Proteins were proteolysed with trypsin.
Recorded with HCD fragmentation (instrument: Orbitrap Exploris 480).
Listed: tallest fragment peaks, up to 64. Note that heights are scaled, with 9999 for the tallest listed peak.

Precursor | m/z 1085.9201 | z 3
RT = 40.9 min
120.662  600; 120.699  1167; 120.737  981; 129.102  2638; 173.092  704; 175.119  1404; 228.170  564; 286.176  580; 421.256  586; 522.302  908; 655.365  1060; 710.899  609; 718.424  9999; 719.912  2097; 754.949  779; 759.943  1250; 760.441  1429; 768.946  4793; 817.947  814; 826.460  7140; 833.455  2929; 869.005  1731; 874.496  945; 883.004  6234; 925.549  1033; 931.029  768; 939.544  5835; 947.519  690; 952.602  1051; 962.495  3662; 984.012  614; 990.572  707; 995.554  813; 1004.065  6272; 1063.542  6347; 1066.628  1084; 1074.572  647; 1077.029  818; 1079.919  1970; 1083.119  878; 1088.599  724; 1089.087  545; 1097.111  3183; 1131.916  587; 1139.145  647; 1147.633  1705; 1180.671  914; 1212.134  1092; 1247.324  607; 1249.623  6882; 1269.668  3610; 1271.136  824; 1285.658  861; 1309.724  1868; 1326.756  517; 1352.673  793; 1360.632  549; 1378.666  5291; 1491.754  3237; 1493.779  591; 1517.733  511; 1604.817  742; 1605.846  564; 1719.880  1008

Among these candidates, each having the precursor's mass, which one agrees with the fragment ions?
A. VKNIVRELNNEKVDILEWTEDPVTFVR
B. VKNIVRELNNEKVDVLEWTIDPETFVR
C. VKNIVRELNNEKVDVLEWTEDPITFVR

VKNIVRELNNEKVDILEWTEDPVTFVR, choice A. A count of matched b and y ions gives 26 for A, 14 for B and 14 for C.

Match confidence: 99%
What each peak is: y6+ (718.42), b14++ (826.46), y10+ (1249.62), y9+ (1063.54), b17++ (1004.07), b15++ (883.00), b16++ (939.54), y11+ (1378.67), b13++ (768.95), y8+ (962.50), b21++ (1269.67), y12+ (1491.75), b18++ (1097.11), y7+ (833.46), precursor-H2O+++ (1079.92), b11+ (1309.72), b19++ (1147.63), b13-NH3++ (760.44), y1+ (175.12), b13-H2O++ (759.94), b9+ (1066.63), b11++ (655.37), b8+ (952.60), y14+ (1719.88), b15-NH3++ (874.50), b10+ (1180.67), y4+ (522.30), b14-NH3++ (817.95), b17-NH3++ (995.55), b16-NH3++ (931.03), y13+ (1604.82), b18-NH3++ (1088.60), b12-NH3++ (710.90), y3+ (421.26), b2+ (228.17)